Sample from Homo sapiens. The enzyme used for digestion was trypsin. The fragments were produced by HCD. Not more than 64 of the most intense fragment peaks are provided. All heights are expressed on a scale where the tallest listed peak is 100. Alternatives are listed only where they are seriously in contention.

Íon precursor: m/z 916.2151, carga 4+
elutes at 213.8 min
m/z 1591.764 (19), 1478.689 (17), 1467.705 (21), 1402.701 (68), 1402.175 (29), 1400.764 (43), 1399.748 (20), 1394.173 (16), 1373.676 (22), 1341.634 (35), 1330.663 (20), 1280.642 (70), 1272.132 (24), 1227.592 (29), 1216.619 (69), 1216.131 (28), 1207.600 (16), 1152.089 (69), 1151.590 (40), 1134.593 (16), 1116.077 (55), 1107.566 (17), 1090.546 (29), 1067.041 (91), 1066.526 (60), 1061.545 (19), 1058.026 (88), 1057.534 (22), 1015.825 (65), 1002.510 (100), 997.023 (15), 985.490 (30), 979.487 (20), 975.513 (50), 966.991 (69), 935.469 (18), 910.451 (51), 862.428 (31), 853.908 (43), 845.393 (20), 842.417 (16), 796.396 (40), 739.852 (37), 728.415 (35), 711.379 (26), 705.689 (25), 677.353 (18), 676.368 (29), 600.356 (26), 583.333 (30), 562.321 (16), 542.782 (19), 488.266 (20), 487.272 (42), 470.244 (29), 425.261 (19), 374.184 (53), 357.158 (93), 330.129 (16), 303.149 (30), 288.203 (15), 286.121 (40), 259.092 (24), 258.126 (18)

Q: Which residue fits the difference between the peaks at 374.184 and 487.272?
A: That is a gap of 113.088, so it matches leucine or isoleucine (L/I) (residue mass 113.084).

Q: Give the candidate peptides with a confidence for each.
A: [+43.0058]-KMALIQMGSVEEAVQALIDLHNHDLGENHHLR, very strong, 99%

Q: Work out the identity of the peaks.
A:
y2: 288.203
y3: 425.261
y4: 562.321
y5: 676.368
y7: 862.428
y8: 975.513
y8++: 488.266
y9: 1090.546
y10: 1227.592
y11: 1341.634
y12: 1478.689
y12++: 739.852
y13: 1591.764
y13++: 796.396
y14++: 853.908
y15++: 910.451
y16++: 966.991
y17++: 1002.510
y18++: 1066.526
y19++: 1116.077
y20++: 1151.590
y21++: 1216.131
y22++: 1280.642
y24++: 1373.676
y25++: 1402.175
y26++: 1467.705
b2: 303.149
b3: 374.184
b4: 487.272
b5: 600.356
b6: 728.415
y7-NH3: 845.393
y18-H2O++: 1057.534
y18-NH3++: 1058.026
y19-NH3++: 1107.566
y21-NH3++: 1207.600
y22-NH3++: 1272.132
b2-NH3: 286.121
b3-NH3: 357.158
b4-NH3: 470.244
b5-NH3: 583.333
b6-NH3: 711.379
b7-NH3: 842.417
b9-H2O: 985.490
b10-H2O++: 542.782
b21-H2O++: 1152.089
internal EE: 259.092
internal EEA: 330.129

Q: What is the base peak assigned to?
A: Identity of m/z 1002.510: y17++ - the last 17 residues (ALIDLHNHDLGENHHLR), charge 2+.

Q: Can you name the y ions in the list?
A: y2, y3, y4, y5, y7, y8, y9, y10, y11, y12, y13, y14, y15, y16, y17, y18, y19, y20, y21, y22, y24, y25 and y26.

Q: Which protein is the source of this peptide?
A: Polypyrimidine tract-binding protein 1 (PTBP1, P26599), residues 518 to 549.

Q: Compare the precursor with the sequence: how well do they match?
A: Computed m/z 916.2136, giving +1.6 ppm error.